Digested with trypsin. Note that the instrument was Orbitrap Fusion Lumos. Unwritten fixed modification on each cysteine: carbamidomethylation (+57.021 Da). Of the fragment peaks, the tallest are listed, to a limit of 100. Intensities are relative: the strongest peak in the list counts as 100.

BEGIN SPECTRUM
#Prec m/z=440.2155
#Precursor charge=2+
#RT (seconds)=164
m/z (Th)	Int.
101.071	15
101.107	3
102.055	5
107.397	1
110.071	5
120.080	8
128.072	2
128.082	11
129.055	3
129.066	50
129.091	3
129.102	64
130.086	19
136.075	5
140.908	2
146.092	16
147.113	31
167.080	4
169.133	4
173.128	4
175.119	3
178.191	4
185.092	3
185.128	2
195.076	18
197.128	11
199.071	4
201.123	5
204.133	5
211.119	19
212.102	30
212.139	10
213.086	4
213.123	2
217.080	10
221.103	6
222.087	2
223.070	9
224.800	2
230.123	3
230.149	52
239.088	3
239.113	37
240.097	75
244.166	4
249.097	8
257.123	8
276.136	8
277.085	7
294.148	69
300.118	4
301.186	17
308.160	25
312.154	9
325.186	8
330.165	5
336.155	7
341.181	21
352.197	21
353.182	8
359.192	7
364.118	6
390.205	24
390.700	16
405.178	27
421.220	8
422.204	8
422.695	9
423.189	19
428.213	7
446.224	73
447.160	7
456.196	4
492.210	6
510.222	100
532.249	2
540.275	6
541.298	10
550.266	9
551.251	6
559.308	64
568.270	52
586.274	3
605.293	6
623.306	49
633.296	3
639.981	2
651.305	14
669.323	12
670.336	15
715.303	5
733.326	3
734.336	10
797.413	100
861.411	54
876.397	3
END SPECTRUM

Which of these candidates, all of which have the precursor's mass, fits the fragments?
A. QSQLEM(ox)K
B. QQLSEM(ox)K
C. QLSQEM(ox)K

Selected: B, QQLSEM(ox)K. The matched b and y ions number 5 for A, 9 for B and 6 for C.

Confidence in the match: 0.99
Labelled peaks:
y1	147.113
y2	294.148
y3	423.189
y4	510.222
y5	623.306
y5^2	312.154
b2	257.123
b5	586.274
b6	733.326
y1-H2O	129.102
y1-NH3	130.086
y2-CH4SO	230.149
y2-H2O	276.136
y3-CH4SO	359.192
y3-H2O	405.178
y4-CH4SO	446.224
y4-H2O	492.210
y5-CH4SO	559.308
y5-H2O	605.293
y6-NH3	734.336
b2-H2O	239.113
b2-NH3	240.097
b3-H2O	352.197
b3-NH3	353.182
b5-H2O	568.270
b6-CH4SO	669.323
b6-H2O	715.303
a1	101.071
int. LSE	330.165
int. SEM(ox)	364.118
imm K	101.107
imm E	102.055